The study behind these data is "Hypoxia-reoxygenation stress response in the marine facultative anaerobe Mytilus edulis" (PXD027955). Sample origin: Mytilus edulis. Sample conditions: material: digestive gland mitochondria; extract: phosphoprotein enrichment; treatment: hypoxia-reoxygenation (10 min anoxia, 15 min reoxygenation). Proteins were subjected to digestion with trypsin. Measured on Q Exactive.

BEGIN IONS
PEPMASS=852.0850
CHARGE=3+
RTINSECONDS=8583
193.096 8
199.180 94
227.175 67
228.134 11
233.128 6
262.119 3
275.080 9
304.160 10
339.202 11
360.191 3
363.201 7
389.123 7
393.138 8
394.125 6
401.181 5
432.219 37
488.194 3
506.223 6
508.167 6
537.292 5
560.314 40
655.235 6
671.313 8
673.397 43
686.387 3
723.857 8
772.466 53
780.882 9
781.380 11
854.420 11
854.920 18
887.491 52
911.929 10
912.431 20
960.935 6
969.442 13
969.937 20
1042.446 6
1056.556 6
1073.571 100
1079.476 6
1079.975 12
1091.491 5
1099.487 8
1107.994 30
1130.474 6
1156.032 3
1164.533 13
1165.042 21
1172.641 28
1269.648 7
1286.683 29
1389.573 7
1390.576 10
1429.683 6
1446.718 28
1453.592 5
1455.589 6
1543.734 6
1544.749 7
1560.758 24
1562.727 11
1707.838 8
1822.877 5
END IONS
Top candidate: LLLGGYDDFNC[Carbamidomethyl]NVWDVLKQER (firm)
Calculated monoisotopic mass: 2553.2322 Da
Precursor mass error: +0.4 ppm
Species: Mytilus edulis
Neutral mass: 2553.233 Da
Peak annotations: 304.160 [y2], 432.219 [y3], 560.314 [y4], 673.397 [y5], 772.466 [y6], 887.491 [y7], 1073.571 [y8], 537.292 [y8^2+], 1172.641 [y9], 1286.683 [y10], 1446.718 [y11], 723.857 [y11^2+], 1560.758 [y12], 780.882 [y12^2+], 1707.838 [y13], 854.420 [y13^2+], 911.929 [y14^2+], 969.442 [y15^2+], 1079.476 [y17^2+], 1107.994 [y18^2+], 1164.533 [y19^2+], 227.175 [b2], 1269.648 [y10-NH3], 1429.683 [y11-NH3], 1543.734 [y12-NH3], 960.935 [y15-NH3^2+], 1099.487 [y18-NH3^2+], 1156.032 [y19-NH3^2+], 199.180 [a2], 228.134 [LGG internal], 262.119 [FN internal], 275.080 [NC[Carbamidomethyl] internal], 389.123 [NC[Carbamidomethyl]N internal], 393.138 [GGYD internal], 394.125 [YDD internal], 401.181 [VWD internal], 488.194 [NC[Carbamidomethyl]NV internal], 781.380 [y12^2+ isotope], 854.920 [y13^2+ isotope], 912.431 [y14^2+ isotope], 969.937 [y15^2+ isotope], 1079.975 [y17^2+ isotope], 1165.042 [y19^2+ isotope], 1544.749 [y12-NH3 isotope]